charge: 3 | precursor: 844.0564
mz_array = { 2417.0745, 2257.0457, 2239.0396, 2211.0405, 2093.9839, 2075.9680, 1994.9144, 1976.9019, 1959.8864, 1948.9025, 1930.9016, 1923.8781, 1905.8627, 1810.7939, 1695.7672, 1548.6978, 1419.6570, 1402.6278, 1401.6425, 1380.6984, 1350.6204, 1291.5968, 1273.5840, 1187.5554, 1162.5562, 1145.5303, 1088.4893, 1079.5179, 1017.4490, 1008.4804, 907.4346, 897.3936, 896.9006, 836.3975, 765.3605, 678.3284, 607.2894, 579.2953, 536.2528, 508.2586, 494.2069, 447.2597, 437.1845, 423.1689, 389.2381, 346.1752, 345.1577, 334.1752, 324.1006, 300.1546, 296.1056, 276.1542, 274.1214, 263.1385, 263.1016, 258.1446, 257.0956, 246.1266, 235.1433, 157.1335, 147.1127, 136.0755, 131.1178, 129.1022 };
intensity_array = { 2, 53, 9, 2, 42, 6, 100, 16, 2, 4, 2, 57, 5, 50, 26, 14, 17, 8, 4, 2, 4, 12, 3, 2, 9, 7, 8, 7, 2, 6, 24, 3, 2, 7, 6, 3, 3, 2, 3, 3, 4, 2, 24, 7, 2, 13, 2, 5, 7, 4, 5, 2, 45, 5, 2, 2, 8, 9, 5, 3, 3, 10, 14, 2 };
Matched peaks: 1994.9144 y19 | 1923.8781 y18 | 2257.0457 y21 | 1810.7939 y17 | 274.1214 b2 | 2093.9839 y20 | 437.1845 b3 | 1976.9019 y19-H2O | 136.0755 imm(Y) | 246.1266 a2 | 2239.0396 y21-H2O | 423.1689 int C[Carbamidomethyl]YV | 324.1006 int C[Carbamidomethyl]Y | 2075.9680 y20-H2O | 235.1433 int YV-CO | 1905.8627 y18-H2O | 334.1752 int YVA | 296.1056 int C[Carbamidomethyl]Y-CO | 263.1385 int YV | 494.2069 int C[Carbamidomethyl]YVA | 147.1127 y1 | 536.2528 b4 | 508.2586 a4 | 897.3936 y17-NH3(2+) | 607.2894 b5 | 1930.9016 y19-CH4SO | 896.9006 y17-H2O(2+) | 276.1542 y2 | 579.2953 a5 | 258.1446 y2-H2O | 2417.0745 y22 | 129.1022 y1-H2O | 389.2381 y3 | 447.2597 int YVAL
Best candidate: LC[Carbamidomethyl]YVALGFEQEM[Oxidation]ATAASSSSLEK with a sodium ion in place of a proton (+21.982 Da); the site is not settled (0.40); or something unlisted (0.60)
Precursor neutral mass: 2529.147 Da

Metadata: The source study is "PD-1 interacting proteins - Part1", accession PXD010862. Origin (species): Mus musculus. The sample: material: CD4+ effector T cells; extract: Strep-Tactin affinity purification of PD-1 complexes. The enzyme used for digestion was trypsin. Acquired on Orbitrap Fusion Lumos. These are deconvoluted peaks, so an ion of higher charge, the precursor included, can appear at its 1+ m/z.